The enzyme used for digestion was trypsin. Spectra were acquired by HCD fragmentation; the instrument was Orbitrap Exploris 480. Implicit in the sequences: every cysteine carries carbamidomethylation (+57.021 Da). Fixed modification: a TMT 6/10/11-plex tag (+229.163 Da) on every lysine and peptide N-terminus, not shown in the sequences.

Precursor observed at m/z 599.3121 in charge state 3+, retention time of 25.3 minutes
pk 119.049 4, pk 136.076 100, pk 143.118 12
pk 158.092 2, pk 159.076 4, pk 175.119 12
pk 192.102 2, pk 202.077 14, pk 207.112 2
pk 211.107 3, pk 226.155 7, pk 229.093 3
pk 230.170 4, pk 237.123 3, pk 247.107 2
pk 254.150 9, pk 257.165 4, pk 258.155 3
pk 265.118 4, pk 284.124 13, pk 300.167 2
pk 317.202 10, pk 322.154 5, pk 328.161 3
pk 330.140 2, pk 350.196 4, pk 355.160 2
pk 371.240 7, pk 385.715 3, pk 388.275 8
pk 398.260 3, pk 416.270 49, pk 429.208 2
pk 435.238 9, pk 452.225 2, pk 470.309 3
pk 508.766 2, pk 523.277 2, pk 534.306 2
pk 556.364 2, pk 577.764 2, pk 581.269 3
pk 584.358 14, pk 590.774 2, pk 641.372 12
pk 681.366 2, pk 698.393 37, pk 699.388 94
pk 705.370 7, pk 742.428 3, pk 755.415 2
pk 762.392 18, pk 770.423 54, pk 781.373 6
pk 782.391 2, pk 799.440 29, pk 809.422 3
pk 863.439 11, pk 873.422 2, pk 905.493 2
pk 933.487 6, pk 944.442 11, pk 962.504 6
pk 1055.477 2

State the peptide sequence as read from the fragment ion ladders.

With a charge of 3+, the precursor at m/z 599.3121 amounts to 1794.914 Da as a neutral molecule.

The y ions, taken from the C-terminus, build up from water plus a proton (19.018):
y1 175.119: +156.101 = R
y2 322.154: +147.035 = M(+15.99)
y3 435.238: +113.084 = L/I
y4 534.306: +99.068 = V
y6 705.370: +171.064 = maybe G + N; order not shown
y7 762.392: +57.022 = G
y8 863.439: +101.047 = T
From the last y ion to the intact peptide (MH+): 932.48 = a gap, left open

For the b series, read from the N-terminus and start from a proton (1.007):
b1 317.202: +316.195 = S with the terminal +229.16
b2 416.270: +99.068 = V
b4 584.358: +168.088 = maybe A + P; order not shown
b5 699.388: +115.030 = D
b6 770.423: +71.035 = A
b7 933.487: +163.064 = Y

These steps get as far as SV[168.088]DAYTG[171.064]VLM(ox)R, leaving the gaps open. Read L as L or I.

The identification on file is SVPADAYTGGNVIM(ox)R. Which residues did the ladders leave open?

Gap 168.088 -> PA (168.090)
Gap 171.064 -> GN (171.064)
Peptide mass: 1794.914 Da (calculated).

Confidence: 0.99
Fragment assignments:
imm(Y): 136.076
y1-NH3+: 158.092
int TG: 159.076
y1+: 175.119
int GGN: 229.093
whole tag: 230.170
int YT-CO: 237.123
int YT-H2O: 247.107
y2-CH4SO+: 258.155
int YT: 265.118
int PAD: 284.124
b1+: 317.202
y2+: 322.154
int GGNV: 328.161
int TGGN: 330.140
int PADA: 355.160
y3-CH4SO+: 371.240
a2+: 388.275
b2-H2O+: 398.260
b2+: 416.270
y3+: 435.238
y4-CH4SO+: 470.309
y4+: 534.306
a4+: 556.364
b4+: 584.358
y6-CH4SO+: 641.372
y7-CH4SO+: 698.393
b5+: 699.388
y6+: 705.370
a6+: 742.428
y7+: 762.392
b6+: 770.423
y8-CH4SO+: 799.440
y8+: 863.439
a7+: 905.493
b7+: 933.487
y9-CH4SO+: 962.504